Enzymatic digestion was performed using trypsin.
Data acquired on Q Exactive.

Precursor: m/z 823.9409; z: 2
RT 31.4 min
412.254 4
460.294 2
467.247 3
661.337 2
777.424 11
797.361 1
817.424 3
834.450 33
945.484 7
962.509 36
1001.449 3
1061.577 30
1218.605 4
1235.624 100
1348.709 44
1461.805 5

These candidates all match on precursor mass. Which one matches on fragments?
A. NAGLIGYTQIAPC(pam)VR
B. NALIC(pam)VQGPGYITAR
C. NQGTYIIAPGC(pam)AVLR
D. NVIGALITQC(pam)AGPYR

Candidate B: NALIC(pam)VQGPGYITAR. The matched b and y ions number 1 for A, 9 for B, 0 for C and 0 for D.

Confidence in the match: probable
Annotated peaks:
  412.25 b4
  460.29 y4
  777.42 y7
  817.42 y8-NH3
  834.45 y8
  945.48 y9-NH3
  962.51 y9
  1061.58 y10
  1218.61 y11-NH3
  1235.62 y11
  1348.71 y12
  1461.81 y13